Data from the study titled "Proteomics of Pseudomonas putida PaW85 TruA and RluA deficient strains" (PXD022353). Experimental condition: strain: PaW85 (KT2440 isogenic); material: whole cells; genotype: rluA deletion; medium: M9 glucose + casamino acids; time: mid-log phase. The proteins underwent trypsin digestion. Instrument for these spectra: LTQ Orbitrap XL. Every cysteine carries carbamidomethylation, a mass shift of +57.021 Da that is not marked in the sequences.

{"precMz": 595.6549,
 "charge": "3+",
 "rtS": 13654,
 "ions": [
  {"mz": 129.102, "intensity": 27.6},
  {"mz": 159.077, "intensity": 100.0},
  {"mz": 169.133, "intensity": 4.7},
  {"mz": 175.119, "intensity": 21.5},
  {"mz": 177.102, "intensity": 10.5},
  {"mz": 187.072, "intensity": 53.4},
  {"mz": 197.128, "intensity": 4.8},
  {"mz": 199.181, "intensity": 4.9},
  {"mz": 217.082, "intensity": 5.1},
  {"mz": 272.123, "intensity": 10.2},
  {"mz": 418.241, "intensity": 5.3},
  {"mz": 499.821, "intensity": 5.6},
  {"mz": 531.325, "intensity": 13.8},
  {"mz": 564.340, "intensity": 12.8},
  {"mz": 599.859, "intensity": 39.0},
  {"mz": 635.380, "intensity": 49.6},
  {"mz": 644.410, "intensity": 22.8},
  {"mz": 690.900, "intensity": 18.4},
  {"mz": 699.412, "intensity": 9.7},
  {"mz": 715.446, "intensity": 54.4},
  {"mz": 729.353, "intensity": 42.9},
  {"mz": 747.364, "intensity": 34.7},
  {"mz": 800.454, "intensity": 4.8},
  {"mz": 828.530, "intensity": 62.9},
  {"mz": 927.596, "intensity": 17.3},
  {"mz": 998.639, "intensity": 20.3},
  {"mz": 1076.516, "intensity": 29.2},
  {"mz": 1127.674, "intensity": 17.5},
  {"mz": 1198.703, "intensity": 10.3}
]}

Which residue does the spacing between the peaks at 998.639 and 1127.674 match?
A residue mass of 129.043, that of glutamate (E), matches the observed gap of 129.035.

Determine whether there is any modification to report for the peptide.
Nope.

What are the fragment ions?
175.119 is y(1) | 418.241 is y(3) | 531.325 is y(4) | 644.410 is y(5) | 715.446 is y(6) | 828.530 is y(7) | 927.596 is y(8) | 998.639 is y(9) | 499.821 is y(9) 2+ | 1127.674 is y(10) | 564.340 is y(10) 2+ | 599.859 is y(11) 2+ | 635.380 is y(12) 2+ | 699.412 is y(13) 2+ | 187.072 is b(2) | 690.900 is y(13)-NH3 2+ | 159.077 is a(2) | 272.123 is int AAE

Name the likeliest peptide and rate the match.
1. DASNQAAEAVLALLKDR (prob. 0.99)

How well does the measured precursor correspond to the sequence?
Computed m/z 595.6549, giving 0.0 ppm error.

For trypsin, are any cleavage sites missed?
No cut occurred after K15, so the count is 1.